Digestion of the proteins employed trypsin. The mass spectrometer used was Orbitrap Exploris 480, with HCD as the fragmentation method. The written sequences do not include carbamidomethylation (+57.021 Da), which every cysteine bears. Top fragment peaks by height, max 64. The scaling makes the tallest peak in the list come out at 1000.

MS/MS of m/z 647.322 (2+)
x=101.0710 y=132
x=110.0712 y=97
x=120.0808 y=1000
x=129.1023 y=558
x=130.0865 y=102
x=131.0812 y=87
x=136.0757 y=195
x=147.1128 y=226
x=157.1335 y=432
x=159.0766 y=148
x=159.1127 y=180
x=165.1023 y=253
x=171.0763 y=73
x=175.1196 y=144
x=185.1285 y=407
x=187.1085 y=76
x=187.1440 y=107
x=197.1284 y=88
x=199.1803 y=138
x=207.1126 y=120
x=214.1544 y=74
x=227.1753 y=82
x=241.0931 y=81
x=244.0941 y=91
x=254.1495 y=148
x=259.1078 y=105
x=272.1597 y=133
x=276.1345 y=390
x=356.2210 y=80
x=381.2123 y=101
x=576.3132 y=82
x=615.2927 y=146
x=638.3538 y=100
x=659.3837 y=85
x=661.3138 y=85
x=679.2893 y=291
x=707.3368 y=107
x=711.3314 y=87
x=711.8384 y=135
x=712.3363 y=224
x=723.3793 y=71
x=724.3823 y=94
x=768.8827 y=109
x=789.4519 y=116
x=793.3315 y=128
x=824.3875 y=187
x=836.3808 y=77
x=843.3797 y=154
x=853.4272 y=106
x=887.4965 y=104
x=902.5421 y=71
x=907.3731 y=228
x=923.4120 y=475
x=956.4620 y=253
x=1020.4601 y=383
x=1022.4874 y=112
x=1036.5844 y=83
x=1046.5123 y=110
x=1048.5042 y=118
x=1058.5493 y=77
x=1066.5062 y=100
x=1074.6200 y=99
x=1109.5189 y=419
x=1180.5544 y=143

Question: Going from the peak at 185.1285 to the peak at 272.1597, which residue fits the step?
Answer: Gap: 87.0312 | Match: serine (S) | Residue mass: 87.0320

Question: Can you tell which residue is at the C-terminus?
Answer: Lysine (K).

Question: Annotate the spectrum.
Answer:
120.0808 → imm(F)
129.1023 → y1-H2O
130.0865 → y1-NH3
136.0757 → imm(Y)
147.1128 → y1
157.1335 → a2
185.1285 → b2
254.1495 → b3-H2O
272.1597 → b3
381.2123 → y3
707.3368 → y5
836.3808 → y6
923.4120 → y7
1022.4874 → y8
1109.5189 → y9
1180.5544 → y10

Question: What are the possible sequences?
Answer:
1) LASVSEYYFSK	0.99
Probable co-eluting peptide: FQLNNPMM[+15.9949]ER (2+, m/z 648.30): y1 175.1196, b2 276.1345, y5 679.2893, y6 793.3315, y7 907.3731, y8 1020.4601